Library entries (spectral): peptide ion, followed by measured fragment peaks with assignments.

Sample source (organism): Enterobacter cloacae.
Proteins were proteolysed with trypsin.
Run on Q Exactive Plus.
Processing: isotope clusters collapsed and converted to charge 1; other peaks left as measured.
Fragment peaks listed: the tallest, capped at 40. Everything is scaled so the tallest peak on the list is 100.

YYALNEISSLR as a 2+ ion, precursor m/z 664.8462
110.072 11
120.081 11
129.103 8
136.076 93 Y immonium
157.134 5 internal-AL-CO
175.120 14 y1
185.129 5 internal-AL
186.088 5
218.151 5
235.108 5 internal-YA
252.110 4
257.125 6
261.161 7
289.188 9
299.140 86 a2
327.135 49 b2
375.198 5
376.207 11
398.172 28 b3
403.232 8
404.238 9
446.243 4
447.245 10
462.270 20 y4
518.281 5
551.259 28
560.283 10
575.354 23 y5
619.324 5
636.351 10
647.321 5
659.352 5
704.396 20 y6
714.382 19
801.419 5 y7-NH3
818.440 63 y7
829.411 5
931.525 43 y8
1002.562 100 y9
1165.624 10 y10
Confidence in the match: high, 99%

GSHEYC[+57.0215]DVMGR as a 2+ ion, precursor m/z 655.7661
110.072 51 H immonium
130.066 9
136.076 14 Y immonium
145.062 5 b2
158.093 5 y1-NH3
159.092 7
175.120 13 y1
186.088 7
232.141 9 y2
234.099 7
246.099 20
246.156 7
249.098 7 internal-HE-H2O
264.110 20 b3-H2O
267.110 17 internal-HE
282.120 36 b3
363.182 6 y3
383.170 9 a4
411.164 36 b4
462.251 27 y4
503.259 6
560.281 38
577.280 10 y5
623.243 8
627.263 5 y10++
629.249 6
646.761 7 precursor-H2O++
647.277 7
659.347 21
737.311 38 y6
822.409 14
900.372 100 y7
1011.404 14 y8-H2O
1029.416 86 y8
1130.458 6
1148.465 5 y9-H2O
1166.475 74 y9
1246.499 7
1275.501 7
1310.527 50 precursor
Confidence in the match: high, 99%